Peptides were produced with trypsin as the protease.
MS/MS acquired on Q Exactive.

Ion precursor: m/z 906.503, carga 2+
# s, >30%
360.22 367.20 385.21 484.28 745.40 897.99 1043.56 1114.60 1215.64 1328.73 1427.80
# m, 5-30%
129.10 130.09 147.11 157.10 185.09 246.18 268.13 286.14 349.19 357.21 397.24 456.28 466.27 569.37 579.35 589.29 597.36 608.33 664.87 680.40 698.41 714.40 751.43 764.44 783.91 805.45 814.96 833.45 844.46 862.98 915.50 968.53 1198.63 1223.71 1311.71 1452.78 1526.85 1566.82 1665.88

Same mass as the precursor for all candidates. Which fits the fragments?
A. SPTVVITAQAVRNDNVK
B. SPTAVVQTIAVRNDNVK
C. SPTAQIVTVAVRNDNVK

A (SPTVVITAQAVRNDNVK).

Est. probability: 99%
Annotation:
147.11	y_1
246.18	y_2
360.22	y_3
589.29	y_5
745.40	y_6
844.46	y_7
915.50	y_8
1043.56	y_9
1114.60	y_10
1215.64	y_11
608.33	y_11^2
1328.73	y_12
664.87	y_12^2
1427.80	y_13
714.40	y_13^2
1526.85	y_14
862.98	y_16^2
185.09	b_2
286.14	b_3
385.21	b_4
484.28	b_5
597.36	b_6
698.41	b_7
968.53	b_10
1223.71	b_12
1452.78	b_14
1566.82	b_15
783.91	b_15^2
1665.88	b_16
833.45	b_16^2
129.10	y_1-18
130.09	y_1-17
1198.63	y_11-17
1311.71	y_12-17
805.45	y_15-18^2
268.13	b_3-18
367.20	b_4-18
466.27	b_5-18
579.35	b_6-18
680.40	b_7-18
751.43	b_8-18
157.10	a_2
357.21	a_4
456.28	a_5
569.37	a_6
897.99	p-17^2
397.24	int PTVV